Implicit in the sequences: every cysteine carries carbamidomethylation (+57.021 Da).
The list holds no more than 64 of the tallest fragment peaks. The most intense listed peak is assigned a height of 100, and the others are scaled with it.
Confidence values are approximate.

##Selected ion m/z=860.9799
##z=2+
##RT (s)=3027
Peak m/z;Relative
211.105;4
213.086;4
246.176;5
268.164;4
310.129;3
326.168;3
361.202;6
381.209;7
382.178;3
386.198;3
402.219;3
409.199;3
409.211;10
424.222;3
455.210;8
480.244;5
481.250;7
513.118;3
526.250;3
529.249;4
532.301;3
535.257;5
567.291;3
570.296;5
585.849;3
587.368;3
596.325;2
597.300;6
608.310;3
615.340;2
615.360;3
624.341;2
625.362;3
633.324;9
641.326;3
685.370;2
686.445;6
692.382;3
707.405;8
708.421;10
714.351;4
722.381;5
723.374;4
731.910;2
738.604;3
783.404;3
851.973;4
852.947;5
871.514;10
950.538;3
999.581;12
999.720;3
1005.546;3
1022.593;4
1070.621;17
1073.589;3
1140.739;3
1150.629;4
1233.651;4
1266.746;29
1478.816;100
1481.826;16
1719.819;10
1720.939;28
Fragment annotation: 246.176 y2 +VK; 361.202 y3 +D; 587.368 y5 +LI; 686.445 y6 +V; 871.514 y8 +GQ; 999.581 y10 +GA; 1070.621 y11 +A; 1266.746 y13 +PV; 1478.816 y15 +PD; 455.210 b4; 722.381 b7 +PVA; 625.362 y13-17^2; 633.324 b6-18; 851.973 precursor-18^2; 1720.939 precursor; 213.086 int. PD; 268.164 int. PVA; 326.168 int. LPD; 480.244 int. PDPVA
Call: ELPDPVAGAGQVLIDVK
How sure: 99%
PTMs: none
Chemical formula: C77H129N19O25
Error: +2.6 ppm
Intensity explained: 58%
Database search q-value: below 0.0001
Protein's organism: Caulobacter vibrioides
Observed mass: 1719.945 Da
Peptide ends: one end was not made by the enzyme
Residues whose order the peaks leave open: E1-L2, P3-D4, P5-V6, G8-A9, G10-Q11, V16-K17

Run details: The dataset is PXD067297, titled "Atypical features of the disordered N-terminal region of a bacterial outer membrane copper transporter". Organism of origin: Caulobacter vibrioides NA1000. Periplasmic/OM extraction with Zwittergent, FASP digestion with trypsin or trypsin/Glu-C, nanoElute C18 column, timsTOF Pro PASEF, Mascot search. Conditions of this sample: strain: NA1000; medium: PYE. Peptides were produced with trypsin as the protease. Instrument used: timsTOF Pro.